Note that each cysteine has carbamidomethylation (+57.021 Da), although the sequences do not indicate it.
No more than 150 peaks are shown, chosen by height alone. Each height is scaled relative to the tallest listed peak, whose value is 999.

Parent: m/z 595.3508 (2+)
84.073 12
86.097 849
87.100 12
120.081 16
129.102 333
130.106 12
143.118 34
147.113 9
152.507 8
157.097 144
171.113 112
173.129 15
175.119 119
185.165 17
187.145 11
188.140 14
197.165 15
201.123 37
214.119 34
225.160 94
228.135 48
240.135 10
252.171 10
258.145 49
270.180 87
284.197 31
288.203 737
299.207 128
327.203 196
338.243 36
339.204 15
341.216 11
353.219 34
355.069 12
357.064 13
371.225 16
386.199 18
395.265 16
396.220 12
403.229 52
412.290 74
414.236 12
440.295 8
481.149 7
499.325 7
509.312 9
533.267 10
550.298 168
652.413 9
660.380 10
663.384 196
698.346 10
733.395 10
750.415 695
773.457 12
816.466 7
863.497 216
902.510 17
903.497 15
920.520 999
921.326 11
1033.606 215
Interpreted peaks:
y1	175.119
y2	288.203
y3	403.229
y4	550.298
y5	663.384
y6	750.415
y7	863.497
y8	920.520
y9	1033.606
b2	157.097
b3	270.180
b4	327.203
y3-NH3	386.199
y4-NH3	533.267
y6-NH3	733.395
y8-NH3	903.497
b3-H2O	252.171
b6-H2O	509.312
a2	129.102
a4	299.207
internal IG-CO	143.118
internal IG	171.113
internal LS-CO	173.129
internal LS	201.123
internal GLS-H2O	240.135
internal GLS	258.145
internal IGL	284.197
imm L/I	86.097
imm F	120.081
imm L/I+i	87.100
a2+i	130.106
Best match: GVIGLSLFDLR
Estimated confidence: firm, 99%
PTMs: none
Monoisotopic mass: 1188.6867 Da
Mass error: +0.3 ppm
Organism: Verticillium dahliae
Cleavage: one end was not made by the enzyme
Order not shown by the fragments: G1-V2

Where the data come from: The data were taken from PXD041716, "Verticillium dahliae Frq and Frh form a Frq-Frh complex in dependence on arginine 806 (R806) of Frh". The analysed material came from Verticillium dahliae JR2. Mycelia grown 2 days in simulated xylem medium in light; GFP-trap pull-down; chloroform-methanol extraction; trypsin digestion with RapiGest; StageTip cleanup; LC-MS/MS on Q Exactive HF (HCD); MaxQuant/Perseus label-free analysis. The sample: strain: JR2; material: mycelium; medium: simulated xylem medium; time: 2 days; extract: GFP pull-down eluate. Protease: trypsin. MS used: Q Exactive HF. Where isotope peaks gave a fragment's charge, it was converted to its singly charged m/z.